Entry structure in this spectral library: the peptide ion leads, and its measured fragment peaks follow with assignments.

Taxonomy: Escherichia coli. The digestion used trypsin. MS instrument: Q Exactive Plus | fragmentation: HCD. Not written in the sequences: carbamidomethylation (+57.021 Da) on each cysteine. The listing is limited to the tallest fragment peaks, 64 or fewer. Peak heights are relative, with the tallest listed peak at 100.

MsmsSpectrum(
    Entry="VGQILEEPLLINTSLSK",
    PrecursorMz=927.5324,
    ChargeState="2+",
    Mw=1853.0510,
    mz=[129.102, 136.075, 149.306, 157.096, 161.871, 174.124, 175.119, 186.087, 199.181, 201.123, 213.159, 214.155, 215.139, 227.175, 234.145, 242.148, 243.133, 254.150, 257.160, 285.155, 299.171, 353.218, 356.218, 370.244, 372.176, 398.240, 412.254, 414.201, 434.263, 466.304, 483.329, 494.297, 509.270, 511.322, 527.284, 535.312, 541.297, 612.374, 640.367, 649.349, 656.330, 670.346, 687.382, 695.397, 724.389, 751.407, 752.381, 762.434, 769.407, 808.482, 834.509, 875.519, 1068.644, 1085.480, 1085.655, 1085.894, 1092.604, 1101.613, 1196.681, 1214.698, 1325.729, 1343.737, 1456.826, 1569.908],
    abundance=[2, 4, 3, 5, 2, 2, 2, 9, 2, 2, 4, 4, 2, 8, 5, 3, 5, 5, 3, 69, 13, 12, 2, 18, 2, 30, 10, 2, 5, 10, 9, 4, 4, 11, 5, 6, 4, 2, 6, 23, 6, 2, 4, 2, 4, 2, 2, 16, 9, 2, 2, 8, 2, 2, 100, 2, 2, 4, 6, 40, 7, 55, 52, 12],
    ann=["a2", "", "", "b2", "", "", "", "int(GQ)", "int(IL-CO)", "int(SL)", "", "int(QI-CO)", "int(LE-CO)", "int(IL)", "y2", "int(QI)", "int(LE)", "", "a3", "b3", "int(GQI)", "", "int(ILE)", "a4", "int(LEE)", "b4", "int(GQIL)", "", "y4", "", "a5", "b5-NH3", "", "b5", "", "y5", "", "a6", "b6", "y6", "", "", "", "", "", "", "b7-NH3", "y7", "b7", "", "", "y8", "", "", "y10", "", "", "", "y11-H2O", "y11", "y12-H2O", "y12", "y13", "y14"]
)
Match probability: 99%

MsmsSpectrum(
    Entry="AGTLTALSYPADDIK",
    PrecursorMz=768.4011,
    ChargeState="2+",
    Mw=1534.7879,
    mz=[110.072, 120.081, 129.103, 130.087, 147.113, 181.108, 187.145, 197.128, 199.180, 209.103, 212.103, 215.139, 230.113, 260.196, 268.166, 294.181, 297.192, 298.176, 313.151, 315.202, 325.186, 343.198, 355.199, 357.176, 365.218, 366.177, 375.223, 384.187, 399.151, 408.225, 426.235, 478.302, 479.259, 490.249, 497.271, 512.232, 515.285, 520.209, 526.188, 566.291, 610.356, 640.321, 655.232, 658.341, 729.352, 758.856, 759.360, 821.404, 880.493, 888.424, 908.435, 1021.518, 1057.416, 1092.557, 1125.548, 1170.482, 1193.604, 1203.599, 1241.552, 1242.526, 1326.626, 1328.604, 1397.665, 1398.641],
    abundance=[60, 14, 24, 10, 33, 34, 10, 8, 6, 100, 23, 10, 32, 13, 9, 26, 24, 6, 7, 10, 18, 6, 7, 6, 17, 10, 10, 10, 24, 13, 17, 8, 23, 7, 27, 9, 12, 13, 11, 7, 17, 7, 10, 88, 6, 16, 19, 44, 17, 6, 85, 63, 12, 51, 6, 9, 49, 6, 10, 6, 31, 6, 10, 7],
    ann=["", "", "y1-H2O", "y1-NH3", "y1", "", "int(TL-CO)", "int(TL-H2O)", "", "", "b3-H2O", "int(TL)", "b3", "y2", "", "", "", "", "", "a4", "b4-H2O", "b4", "", "", "", "", "y3", "", "int(PADD)", "", "b5-H2O", "", "", "y4", "b6-H2O", "int(PADDI)", "b6", "", "", "", "b7-H2O", "", "", "y6", "", "", "", "y7", "", "", "y8", "y9", "", "y10", "", "", "y11", "", "", "", "", "", "", ""]
)
Match probability: 99%